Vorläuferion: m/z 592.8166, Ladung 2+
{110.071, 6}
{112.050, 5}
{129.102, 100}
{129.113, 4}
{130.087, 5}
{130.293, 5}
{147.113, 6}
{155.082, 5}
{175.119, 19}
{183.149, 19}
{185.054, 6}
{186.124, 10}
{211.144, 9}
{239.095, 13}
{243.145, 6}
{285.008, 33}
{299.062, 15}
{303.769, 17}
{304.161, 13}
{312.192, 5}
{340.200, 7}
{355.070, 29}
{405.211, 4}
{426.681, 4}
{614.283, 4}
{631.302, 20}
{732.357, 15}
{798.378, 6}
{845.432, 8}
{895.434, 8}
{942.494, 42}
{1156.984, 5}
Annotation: 175.119 [y1 +R] | 304.161 [y2 +E] | 631.302 [y5 +PTE] | 732.357 [y6 +T] | 845.432 [y7 +I] | 942.494 [y8 +P] | 243.145 [b3 +GGK] | 340.200 [b4 +P] | 614.283 [y5-NH3] | 312.192 [int(PIT)] | 129.113 [R immonium]
Candidate sequences:
  GGKPITPTEER	high
Modified residues: none
Monoisotopic mass: 1183.6197 Da
Bonds covered: 6 of 10
Neutral mass: 1183.619 Da
Order not fixed by the main ion series: G1-K3, P7-E9

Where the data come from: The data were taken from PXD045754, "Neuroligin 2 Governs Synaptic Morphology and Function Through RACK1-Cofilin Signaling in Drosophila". Organism of origin: Drosophila melanogaster. Sample conditions: extract: affinity pull-down. Proteolysis was carried out with trypsin. These are HCD spectra acquired on Q Exactive.